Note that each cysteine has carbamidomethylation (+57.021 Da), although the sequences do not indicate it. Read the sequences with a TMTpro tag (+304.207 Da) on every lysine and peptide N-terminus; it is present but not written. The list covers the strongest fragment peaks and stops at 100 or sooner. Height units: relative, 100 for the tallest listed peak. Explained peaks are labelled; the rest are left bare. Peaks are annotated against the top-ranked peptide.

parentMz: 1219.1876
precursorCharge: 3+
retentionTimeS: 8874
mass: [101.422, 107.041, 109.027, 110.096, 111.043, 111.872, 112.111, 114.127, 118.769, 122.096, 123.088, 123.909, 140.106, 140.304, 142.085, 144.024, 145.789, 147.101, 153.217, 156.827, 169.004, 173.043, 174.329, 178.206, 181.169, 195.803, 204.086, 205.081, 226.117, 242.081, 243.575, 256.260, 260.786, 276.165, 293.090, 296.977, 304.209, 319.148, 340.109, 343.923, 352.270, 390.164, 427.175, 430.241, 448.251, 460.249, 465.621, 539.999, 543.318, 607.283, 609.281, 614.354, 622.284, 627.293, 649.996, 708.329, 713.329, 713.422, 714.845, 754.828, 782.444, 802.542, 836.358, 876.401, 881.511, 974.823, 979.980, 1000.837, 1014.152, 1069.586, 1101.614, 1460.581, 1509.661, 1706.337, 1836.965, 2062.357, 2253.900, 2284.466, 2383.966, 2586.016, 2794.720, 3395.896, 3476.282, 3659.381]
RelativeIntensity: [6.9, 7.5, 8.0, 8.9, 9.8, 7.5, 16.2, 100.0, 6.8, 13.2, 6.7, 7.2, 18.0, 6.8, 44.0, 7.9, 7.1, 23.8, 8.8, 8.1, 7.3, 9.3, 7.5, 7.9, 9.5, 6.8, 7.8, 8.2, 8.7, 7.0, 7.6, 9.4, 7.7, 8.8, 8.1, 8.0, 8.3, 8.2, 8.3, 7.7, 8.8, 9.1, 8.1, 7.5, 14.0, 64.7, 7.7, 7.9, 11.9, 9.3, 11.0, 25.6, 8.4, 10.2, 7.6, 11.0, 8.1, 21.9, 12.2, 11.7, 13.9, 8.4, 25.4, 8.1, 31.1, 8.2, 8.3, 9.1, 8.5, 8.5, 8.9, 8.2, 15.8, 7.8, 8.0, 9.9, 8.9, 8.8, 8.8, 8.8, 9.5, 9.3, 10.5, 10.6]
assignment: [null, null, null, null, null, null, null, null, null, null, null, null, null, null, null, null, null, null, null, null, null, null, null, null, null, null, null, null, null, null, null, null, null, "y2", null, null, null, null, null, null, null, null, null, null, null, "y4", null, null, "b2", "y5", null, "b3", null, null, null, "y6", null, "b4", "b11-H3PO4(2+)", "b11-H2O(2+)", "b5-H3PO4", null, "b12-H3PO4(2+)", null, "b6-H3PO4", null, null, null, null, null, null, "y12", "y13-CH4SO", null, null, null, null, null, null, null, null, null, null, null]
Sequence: THAVS(+79.97)VSETDDY(+79.97)AEIIDEEDTYTM(+15.99)PSTR 0.35 / THAVSVS(+79.97)ETDDY(+79.97)AEIIDEEDTYTM(+15.99)PSTR 0.25 / THAVSVSET(+79.97)DDY(+79.97)AEIIDEEDTYTM(+15.99)PSTR 0.20 / anything else 0.20
Neutral mass: 3654.541 Da

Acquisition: Sample source (organism): Homo sapiens. Conditions of this sample: strain: SW1990; material: pancreatic cancer cells. Digestion: trypsin. Spectra were recorded on Orbitrap Exploris 480 using HCD fragmentation.